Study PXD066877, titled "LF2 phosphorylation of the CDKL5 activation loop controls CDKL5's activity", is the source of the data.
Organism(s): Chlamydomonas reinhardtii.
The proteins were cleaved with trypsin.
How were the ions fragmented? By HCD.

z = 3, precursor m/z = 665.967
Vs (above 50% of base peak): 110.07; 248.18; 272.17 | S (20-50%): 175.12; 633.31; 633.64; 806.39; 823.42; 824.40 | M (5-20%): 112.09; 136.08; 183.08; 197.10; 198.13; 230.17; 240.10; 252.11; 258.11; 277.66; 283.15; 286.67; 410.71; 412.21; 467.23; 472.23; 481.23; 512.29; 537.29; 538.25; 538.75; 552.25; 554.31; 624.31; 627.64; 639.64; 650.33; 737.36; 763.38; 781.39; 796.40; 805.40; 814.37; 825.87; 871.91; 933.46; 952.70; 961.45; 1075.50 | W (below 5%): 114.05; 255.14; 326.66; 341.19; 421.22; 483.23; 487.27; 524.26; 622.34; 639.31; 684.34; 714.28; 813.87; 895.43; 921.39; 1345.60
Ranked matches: {"(tmt)-TSGGGGGGGGSDGGSLSC(cam)SPR": "55%"}
Observed mass: 1994.879 Da
Identified fragments:
112.09 → Imm-R-NH3
175.12 → y1+
230.17 → whole tag
255.14 → y2-NH3+
272.17 → y2+
341.19 → y3-H2O+
806.39 → y7+
933.46 → a11+
961.45 → b11+